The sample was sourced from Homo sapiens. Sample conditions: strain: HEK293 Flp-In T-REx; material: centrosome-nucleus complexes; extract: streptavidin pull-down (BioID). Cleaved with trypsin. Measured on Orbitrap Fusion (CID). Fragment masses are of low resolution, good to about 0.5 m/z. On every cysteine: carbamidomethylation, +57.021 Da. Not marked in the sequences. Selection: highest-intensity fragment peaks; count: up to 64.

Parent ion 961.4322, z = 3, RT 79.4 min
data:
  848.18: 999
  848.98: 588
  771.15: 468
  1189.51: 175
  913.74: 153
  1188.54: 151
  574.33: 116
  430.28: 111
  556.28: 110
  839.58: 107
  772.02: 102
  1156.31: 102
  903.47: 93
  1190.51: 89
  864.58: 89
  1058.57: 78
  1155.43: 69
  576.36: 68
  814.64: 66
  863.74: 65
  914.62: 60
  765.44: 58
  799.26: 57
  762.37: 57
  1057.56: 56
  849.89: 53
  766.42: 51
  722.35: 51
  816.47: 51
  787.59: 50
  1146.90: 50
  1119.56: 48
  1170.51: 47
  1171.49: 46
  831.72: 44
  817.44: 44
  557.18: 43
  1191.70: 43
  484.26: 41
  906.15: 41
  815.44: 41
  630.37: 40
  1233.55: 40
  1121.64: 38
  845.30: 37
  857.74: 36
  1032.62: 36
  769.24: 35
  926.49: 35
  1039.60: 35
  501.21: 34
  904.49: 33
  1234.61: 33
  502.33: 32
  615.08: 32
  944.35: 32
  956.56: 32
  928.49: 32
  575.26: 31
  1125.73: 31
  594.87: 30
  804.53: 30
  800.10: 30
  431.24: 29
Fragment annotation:
| m/z | ion |
|---|---|
| 848.18 | y17++ |
| 771.15 | y15++ |
| 913.74 | y18++ |
| 1188.54 | b10+ |
| 574.33 | b5+ |
| 430.28 | y4+ |
| 556.28 | b5-H2O+ |
| 903.47 | y9+ |
| 1057.56 | b9+ |
| 722.35 | y14++ |
| 816.47 | y8+ |
| 1119.56 | y11+ |
| 1170.51 | b10-H2O+ |
| 557.18 | b5-H2O+ isotope |
| 484.26 | y5-NH3+ |
| 630.37 | y6+ |
| 1233.55 | y12+ |
| 1032.62 | y10+ |
| 1234.61 | y12+ isotope |
| 928.49 | b8+ |
| 575.26 | b5+ isotope |
| 431.24 | y4+ isotope |
Potential peptides:
* M[Oxidation]PETVPQEEMPGPPLNSESGEEAPTGR 99%
Calculated monoisotopic mass: 2881.2746 Da
Precursor mass error: +0.1 ppm
Backbone bonds with an ion: 13 of 26
From protein: DNA-directed RNA polymerase I subunit RPA34 (POLR1G, O15446)
Protein's organism: Homo sapiens
Residues the ladder does not order: M1-V5, P6-E8, P11-G12, P14-L15, G20-E21, E22-A23, P24-R27